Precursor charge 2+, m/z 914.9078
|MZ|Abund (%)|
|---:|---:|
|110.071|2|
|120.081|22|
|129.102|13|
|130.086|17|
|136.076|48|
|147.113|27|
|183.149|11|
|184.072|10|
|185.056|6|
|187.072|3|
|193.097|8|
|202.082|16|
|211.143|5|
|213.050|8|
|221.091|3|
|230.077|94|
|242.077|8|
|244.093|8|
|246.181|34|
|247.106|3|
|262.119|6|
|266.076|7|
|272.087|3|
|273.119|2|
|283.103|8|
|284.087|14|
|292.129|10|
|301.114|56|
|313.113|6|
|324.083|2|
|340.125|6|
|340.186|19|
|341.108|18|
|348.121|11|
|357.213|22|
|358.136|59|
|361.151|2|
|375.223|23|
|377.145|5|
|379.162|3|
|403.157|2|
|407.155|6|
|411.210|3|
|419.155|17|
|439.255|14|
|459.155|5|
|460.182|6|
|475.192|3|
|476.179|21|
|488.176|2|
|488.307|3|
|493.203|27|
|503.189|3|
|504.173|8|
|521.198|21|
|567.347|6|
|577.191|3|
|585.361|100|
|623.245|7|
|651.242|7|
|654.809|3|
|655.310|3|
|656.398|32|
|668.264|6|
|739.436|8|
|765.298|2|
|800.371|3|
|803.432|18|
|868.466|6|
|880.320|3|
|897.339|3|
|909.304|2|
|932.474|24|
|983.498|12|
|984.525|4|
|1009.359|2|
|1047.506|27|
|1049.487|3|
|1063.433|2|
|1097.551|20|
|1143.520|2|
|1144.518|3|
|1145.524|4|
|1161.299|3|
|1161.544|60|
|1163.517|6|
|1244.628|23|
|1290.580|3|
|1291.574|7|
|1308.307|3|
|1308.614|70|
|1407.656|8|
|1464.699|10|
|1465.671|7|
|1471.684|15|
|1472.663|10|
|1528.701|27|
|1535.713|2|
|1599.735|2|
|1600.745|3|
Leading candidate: NDAGYFNDEM(ox)APIEVK
Confidence in the match: 99%
Mods: oxidation on M10
Calculated mass: 1827.7985 Da
Error: +1.4 ppm
Backbone bonds with an ion: 14 of 15
Taxon: Homo sapiens
Neutral mass: 1827.801 Da
Stretches of unproven order: N1-D2
Identified fragments: 120.081 [F immonium]; 129.102 [y(1)-H2O]; 130.086 [y(1)-NH3]; 136.076 [Y immonium]; 147.113 [y(1)]; 183.149 [int. PI-CO]; 187.072 [int. DA]; 193.097 [int. GY-CO]; 202.082 [a(2)]; 211.143 [int. PI]; 213.050 [b(2)-NH3]; 221.091 [int. GY]; 230.077 [b(2)]; 244.093 [int. DAG]; 246.181 [y(2)]; 262.119 [int. FN]; 273.119 [a(3)]; 283.103 [b(3)-H2O]; 284.087 [b(3)-NH3]; 292.129 [int. AGY]; 301.114 [b(3)]; 340.125 [b(4)-H2O]; 340.186 [int. PIE]; 341.108 [b(4)-NH3]; 348.121 [int. EM(ox)A]; 357.213 [y(3)-H2O]; 358.136 [b(4)]; 375.223 [y(3)]; 377.145 [int. FND]; 407.155 [int. DAGY]; 439.255 [int. PIEV]; 488.307 [y(4)]; 493.203 [a(5)]; 503.189 [b(5)-H2O]; 504.173 [b(5)-NH3]; 521.198 [b(5)]; 567.347 [y(5)-H2O]; 585.361 [y(5)]; 651.242 [b(6)-NH3]; 654.809 [y(11)(2+)]; 655.310 [y(11)(2+) 13C]; 656.398 [y(6)]; 668.264 [b(6)]; 739.436 [y(7)-CH4SO]; 800.371 [y(14)(2+)]; 803.432 [y(7)]; 897.339 [b(8)]; 932.474 [y(8)]; 983.498 [y(9)-CH4SO]; 1009.359 [b(9)-NH3]; 1047.506 [y(9)]; 1097.551 [y(10)-CH4SO]; 1144.518 [y(10)-NH3]; 1145.524 [y(10)-NH3 13C]; 1161.544 [y(10)]; 1308.614 [y(11)]; 1464.699 [y(13)-CH4SO]; 1471.684 [y(12)]; 1528.701 [y(13)]; 1599.735 [y(14)]; 1600.745 [y(14) 13C]

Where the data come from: The sample originates from Homo sapiens. Sample conditions: method: Q Exactive, LC-MS/MS. Tandem mass spectra were obtained by HCD.